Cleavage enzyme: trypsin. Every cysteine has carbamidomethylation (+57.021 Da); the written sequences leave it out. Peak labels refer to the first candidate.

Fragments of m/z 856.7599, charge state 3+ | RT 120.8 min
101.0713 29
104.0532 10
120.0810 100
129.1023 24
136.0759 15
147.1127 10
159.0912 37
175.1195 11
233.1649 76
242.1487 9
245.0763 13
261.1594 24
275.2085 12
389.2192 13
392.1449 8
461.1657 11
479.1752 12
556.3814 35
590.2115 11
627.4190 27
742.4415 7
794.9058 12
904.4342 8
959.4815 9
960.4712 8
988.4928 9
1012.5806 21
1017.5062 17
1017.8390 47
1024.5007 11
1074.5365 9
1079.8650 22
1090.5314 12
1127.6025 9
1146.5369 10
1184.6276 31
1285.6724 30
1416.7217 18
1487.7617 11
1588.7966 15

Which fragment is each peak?
147.1127 [y1] | 275.2085 [y2] | 556.3814 [y5] | 627.4190 [y6] | 742.4415 [y7] | 1012.5806 [y10] | 1127.6025 [y11] | 1184.6276 [y12] | 1285.6724 [y13] | 1416.7217 [y14] | 1487.7617 [y15] | 1588.7966 [y16] | 794.9058 [y16++] | 1090.5314 [y21++] | 261.1594 [b2] | 389.2192 [b3] | 129.1023 [y1-H2O] | 233.1649 [a2] | 242.1487 [LQ internal] | 245.0763 [DE internal] | 392.1449 [FDE internal] | 479.1752 [SFDE internal] | 101.0713 [imm. Q] | 104.0532 [imm. M] | 120.0810 [imm. F]

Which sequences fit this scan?
FLQSFDEITAMTGDGVNDAPALKK
Estimated confidence: 99%
Other possibilities: none in contention

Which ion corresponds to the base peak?
What appears at m/z 120.0810 is imm. F, namely the immonium ion of phenylalanine.

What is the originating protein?
Sarcoplasmic/endoplasmic reticulum calcium ATPase 2 (Atp2a2, O55143), residues 689 to 712.